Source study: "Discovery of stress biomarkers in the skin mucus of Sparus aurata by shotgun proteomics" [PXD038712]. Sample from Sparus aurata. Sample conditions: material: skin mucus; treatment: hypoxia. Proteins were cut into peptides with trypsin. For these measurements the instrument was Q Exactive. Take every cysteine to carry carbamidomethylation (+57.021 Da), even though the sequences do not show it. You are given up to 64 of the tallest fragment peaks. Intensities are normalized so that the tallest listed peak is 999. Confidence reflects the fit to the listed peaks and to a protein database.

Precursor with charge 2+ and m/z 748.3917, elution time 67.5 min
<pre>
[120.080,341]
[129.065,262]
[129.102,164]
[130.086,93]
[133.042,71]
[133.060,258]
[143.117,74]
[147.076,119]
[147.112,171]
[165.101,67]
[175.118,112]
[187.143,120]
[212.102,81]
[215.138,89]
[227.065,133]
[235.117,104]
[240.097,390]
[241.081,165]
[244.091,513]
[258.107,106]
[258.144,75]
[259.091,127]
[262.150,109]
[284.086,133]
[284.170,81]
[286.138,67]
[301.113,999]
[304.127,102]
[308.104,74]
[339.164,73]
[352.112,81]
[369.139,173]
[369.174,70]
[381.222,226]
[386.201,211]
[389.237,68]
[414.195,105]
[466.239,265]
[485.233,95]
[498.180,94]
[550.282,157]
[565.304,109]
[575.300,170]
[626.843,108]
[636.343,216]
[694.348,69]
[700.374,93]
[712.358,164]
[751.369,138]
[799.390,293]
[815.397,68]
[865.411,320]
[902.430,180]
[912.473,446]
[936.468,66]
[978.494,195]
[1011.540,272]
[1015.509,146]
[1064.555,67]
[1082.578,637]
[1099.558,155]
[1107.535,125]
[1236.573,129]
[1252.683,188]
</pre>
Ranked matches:
#1 DQGIAVLSHGELEK | 99%
Modified residues: none
Elemental formula: C64H106N18O23
Precursor error: +0.7 ppm
Intensity explained: 49%
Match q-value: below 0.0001
Taxon: Sparus aurata
Ion assignments: y1-H2O (129.102), y1-NH3 (130.086), y1 (147.112), b2-NH3 (227.065), b2 (244.091), y2-H2O (258.144), b3-NH3 (284.086), b3 (301.113), a4 (386.201), y3 (389.237), b4 (414.195), b5 (485.233), y5 (575.300), y12++ (626.843), y6-H2O (694.348), y6 (712.358), y7 (799.390), y8 (912.473), b10 (978.494), y9 (1011.540), y10 (1082.578), b11 (1107.535), y12 (1252.683)